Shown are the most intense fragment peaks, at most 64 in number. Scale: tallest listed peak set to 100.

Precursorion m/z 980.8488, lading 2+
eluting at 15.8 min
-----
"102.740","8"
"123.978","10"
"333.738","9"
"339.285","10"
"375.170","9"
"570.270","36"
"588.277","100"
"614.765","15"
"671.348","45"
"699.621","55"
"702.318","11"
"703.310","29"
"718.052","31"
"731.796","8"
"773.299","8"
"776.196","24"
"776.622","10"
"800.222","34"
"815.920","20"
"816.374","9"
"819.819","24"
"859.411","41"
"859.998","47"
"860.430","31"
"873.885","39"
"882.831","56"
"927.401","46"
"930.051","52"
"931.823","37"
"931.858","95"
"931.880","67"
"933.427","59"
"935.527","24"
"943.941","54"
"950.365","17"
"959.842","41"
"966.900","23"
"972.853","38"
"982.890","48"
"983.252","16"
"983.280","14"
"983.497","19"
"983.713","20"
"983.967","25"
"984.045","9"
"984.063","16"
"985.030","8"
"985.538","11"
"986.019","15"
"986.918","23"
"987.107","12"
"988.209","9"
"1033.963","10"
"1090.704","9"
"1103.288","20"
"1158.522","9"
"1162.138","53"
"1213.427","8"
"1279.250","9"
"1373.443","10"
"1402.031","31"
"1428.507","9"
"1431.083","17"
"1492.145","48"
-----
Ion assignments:
588.277  y4
703.310  y5
859.411  y6
773.299  y11++
1373.443  b10
570.270  y4-H2O
931.858  prec-H3PO4++
Peptide: GY(+79.97)DRGY(+79.97)DDRDYYSR, 90%
Modifications: phosphorylation on Y2 and phosphorylation on Y6
Molecular formula: C77H107N23O34P2
Matched intensity: 18%
Bond coverage: 4 of 13
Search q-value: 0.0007
Precursor neutral mass: 1959.683 Da
Order taken from the database: G1-D3, R4-D8, Y11-R14

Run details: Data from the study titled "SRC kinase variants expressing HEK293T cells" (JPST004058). Sample organism: Homo sapiens. Sample conditions: strain: HEK293T; material: cell lysate; extract: TiO2 phosphopeptide enrichment. The digest was prepared with trypsin.